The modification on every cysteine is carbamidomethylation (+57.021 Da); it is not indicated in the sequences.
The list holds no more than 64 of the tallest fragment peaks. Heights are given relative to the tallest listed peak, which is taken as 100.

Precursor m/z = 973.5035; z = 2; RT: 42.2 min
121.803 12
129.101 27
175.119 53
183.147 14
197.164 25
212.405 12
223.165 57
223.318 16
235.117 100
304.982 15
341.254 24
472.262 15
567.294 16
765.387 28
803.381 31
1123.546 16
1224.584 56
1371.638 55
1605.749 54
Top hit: KVIPHFTATADAFKEDR
Probability: 0.90
Mods: none | Calculated monoisotopic mass: 1945.0058 Da | Share of listed intensity explained: 67% | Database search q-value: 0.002 | Protein: Protein disulfide-isomerase A5 (Pdia5, Q921X9) | Residues: 429-445 | Neutral mass: 1944.992 Da | Stretches of unproven order: K1-I3, P4-H5, A8-D11, A12-D16
What each peak is:
121.803 12 ?
129.101 27 ?
175.119 53 y_1
183.147 14 ?
197.164 25 ?
212.405 12 ?
223.165 57 ?
223.318 16 ?
235.117 100 internal PH
304.982 15 ?
341.254 24 b_3
472.262 15 ?
567.294 16 ?
765.387 28 y_6
803.381 31 y_14 2+
1123.546 16 y_10
1224.584 56 y_11
1371.638 55 y_12
1605.749 54 y_14

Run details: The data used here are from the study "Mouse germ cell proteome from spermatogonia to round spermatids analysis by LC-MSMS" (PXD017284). The sample was prepared from Mus musculus. Sample details: material: male germ cells; fraction: fraction 4. Digestion: trypsin. The fragmentation method was HCD, and the measurements were made on Q Exactive HF.